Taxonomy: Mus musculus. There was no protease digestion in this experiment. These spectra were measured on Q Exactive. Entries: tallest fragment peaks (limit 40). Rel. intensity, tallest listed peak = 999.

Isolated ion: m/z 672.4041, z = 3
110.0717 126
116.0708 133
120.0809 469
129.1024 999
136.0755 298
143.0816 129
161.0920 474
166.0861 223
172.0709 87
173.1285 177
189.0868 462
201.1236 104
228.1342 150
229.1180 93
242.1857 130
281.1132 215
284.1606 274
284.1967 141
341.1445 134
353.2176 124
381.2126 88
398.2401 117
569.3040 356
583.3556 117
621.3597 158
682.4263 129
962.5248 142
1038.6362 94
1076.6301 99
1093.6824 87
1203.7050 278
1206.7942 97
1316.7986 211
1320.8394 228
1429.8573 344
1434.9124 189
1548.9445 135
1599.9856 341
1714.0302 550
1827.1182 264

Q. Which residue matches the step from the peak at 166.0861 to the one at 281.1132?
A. Measured gap 115.0271 versus residue mass 115.0269: a match to aspartate (D).

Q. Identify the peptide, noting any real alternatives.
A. TSLNGLLLKINNLKVLDF (0.99)

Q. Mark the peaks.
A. 1714.0302 is y15 | 161.0920 is a2 | 120.0809 is immonium F | 189.0868 is b2 | 569.3040 is b6-NH3 | 1429.8573 is y12 | 1599.9856 is y14 | 1203.7050 is y10 | 284.1606 is b3-H2O | 1827.1182 is y16 | 166.0861 is y1 | 281.1132 is y2 | 1316.7986 is y11 | 173.1285 is int(SL-CO) | 621.3597 is y5 | 228.1342 is int(LN) | 962.5248 is y8 | 284.1967 is int(GLL) | 242.1857 is int(LK) | 398.2401 is int(LNGL) | 201.1236 is int(SL) | 229.1180 is int(LD) | 172.0709 is int(NG)

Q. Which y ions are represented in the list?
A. y1, y2, y5, y8, y10, y11, y12, y14, y15 and y16.

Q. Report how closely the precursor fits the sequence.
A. The error is +3.9 ppm, given a calculated m/z of 672.4015.

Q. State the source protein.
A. BPI fold-containing family A member 2 (Bpifa2, P07743), residues 82 to 99.